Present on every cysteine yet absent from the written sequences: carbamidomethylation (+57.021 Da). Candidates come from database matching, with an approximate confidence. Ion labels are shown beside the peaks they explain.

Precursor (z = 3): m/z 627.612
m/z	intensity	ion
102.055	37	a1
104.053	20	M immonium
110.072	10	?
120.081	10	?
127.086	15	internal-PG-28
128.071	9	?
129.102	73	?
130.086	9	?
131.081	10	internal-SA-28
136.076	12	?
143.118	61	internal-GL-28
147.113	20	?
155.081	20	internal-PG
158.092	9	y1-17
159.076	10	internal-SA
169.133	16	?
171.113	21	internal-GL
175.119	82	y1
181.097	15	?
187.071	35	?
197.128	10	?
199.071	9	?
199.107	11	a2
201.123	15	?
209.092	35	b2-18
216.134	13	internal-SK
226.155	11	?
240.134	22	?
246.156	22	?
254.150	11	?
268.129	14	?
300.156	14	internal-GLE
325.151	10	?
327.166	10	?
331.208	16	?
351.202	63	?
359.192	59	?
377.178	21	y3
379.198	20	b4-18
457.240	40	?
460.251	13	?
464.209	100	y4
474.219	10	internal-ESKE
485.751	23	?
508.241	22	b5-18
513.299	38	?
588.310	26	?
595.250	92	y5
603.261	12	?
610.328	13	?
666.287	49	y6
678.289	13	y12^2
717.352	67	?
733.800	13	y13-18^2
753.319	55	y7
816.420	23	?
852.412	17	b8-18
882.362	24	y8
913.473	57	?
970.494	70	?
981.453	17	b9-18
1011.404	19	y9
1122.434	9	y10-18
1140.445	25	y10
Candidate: EPGLESKEEESAMSSDR
Probability correct: 99%
Mods: none
Formula: C74H121N21O34S
Share of listed intensity explained: 50%
Backbone bonds with an ion: 10 of 16
Source protein: Myosin phosphatase Rho-interacting protein (MPRIP, Q6WCQ1)
Protein positions: 238-254
Protein's organism: Homo sapiens
Observed mass: 1879.814 Da
Residues the ladder does not order: E1-E5, S6-K7, S15-D16

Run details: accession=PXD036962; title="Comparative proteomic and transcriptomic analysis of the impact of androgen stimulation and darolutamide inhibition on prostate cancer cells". The biological source of the sample is Homo sapiens. Proteins were proteolysed with trypsin. The fragmentation method was HCD, and the measurements were made on Q Exactive Plus.